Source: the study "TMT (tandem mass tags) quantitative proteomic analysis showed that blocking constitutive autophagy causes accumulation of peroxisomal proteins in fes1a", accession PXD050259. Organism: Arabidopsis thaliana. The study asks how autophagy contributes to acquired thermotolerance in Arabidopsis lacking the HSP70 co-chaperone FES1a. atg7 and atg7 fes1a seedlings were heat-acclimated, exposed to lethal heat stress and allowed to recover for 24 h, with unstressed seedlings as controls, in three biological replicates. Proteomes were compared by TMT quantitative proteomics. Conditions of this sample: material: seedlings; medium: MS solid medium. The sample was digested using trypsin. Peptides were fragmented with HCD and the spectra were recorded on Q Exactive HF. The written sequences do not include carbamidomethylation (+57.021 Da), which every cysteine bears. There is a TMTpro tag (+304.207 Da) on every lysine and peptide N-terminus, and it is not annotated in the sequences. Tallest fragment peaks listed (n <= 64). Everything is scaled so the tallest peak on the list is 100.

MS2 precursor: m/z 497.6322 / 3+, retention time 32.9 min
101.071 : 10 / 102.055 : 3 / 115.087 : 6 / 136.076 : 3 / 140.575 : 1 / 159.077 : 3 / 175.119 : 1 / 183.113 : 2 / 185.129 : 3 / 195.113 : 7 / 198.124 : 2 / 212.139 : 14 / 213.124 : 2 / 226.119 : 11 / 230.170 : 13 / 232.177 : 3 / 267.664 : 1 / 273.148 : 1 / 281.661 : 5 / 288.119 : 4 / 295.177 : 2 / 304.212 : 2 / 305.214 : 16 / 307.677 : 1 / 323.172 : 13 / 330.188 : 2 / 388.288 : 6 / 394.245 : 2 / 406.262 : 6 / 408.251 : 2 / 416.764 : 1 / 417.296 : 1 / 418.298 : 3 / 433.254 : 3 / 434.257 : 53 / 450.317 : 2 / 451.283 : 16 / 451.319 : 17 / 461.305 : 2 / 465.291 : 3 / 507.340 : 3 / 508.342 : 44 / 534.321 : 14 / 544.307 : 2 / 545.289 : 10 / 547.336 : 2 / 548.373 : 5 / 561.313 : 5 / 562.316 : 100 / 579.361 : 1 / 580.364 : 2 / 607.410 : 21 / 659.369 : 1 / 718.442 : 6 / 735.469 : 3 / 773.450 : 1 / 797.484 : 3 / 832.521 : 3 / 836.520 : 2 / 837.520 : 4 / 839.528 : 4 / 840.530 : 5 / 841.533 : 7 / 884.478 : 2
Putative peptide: EQPPQVGK
Confidence: 99%
Competing matches: -
Molecular formula: C54[13C]14H113N13[15N]4O19 | Calculated monoisotopic mass: 1489.8750 Da | Precursor error: -0.1 ppm | Explained intensity: 70% | Backbone bonds with an ion: 7 of 7 | Measured neutral mass: 1489.875 Da | Residues the ladder does not order: none
Fragment ions: immonium Q (101.071) | immonium E (102.055) | internal-PP (195.113) | internal-QP-CO (198.124) | internal-QP (226.119) | y3^2 (304.212) | cleaved tag (305.214) | internal-QPP (323.172) | a1 (406.262) | y5-NH3^2 (408.251) | y5^2 (416.764) | b1 (434.257) | y1 (451.319) | y6^2 (465.291) | y2 (508.342) | a2 (534.321) | b2-H2O (544.307) | b2-NH3 (545.289) | b2 (562.316) | y3 (607.410) | b3 (659.369) | y4-NH3 (718.442) | y4 (735.469) | y5 (832.521) | b5 (884.478)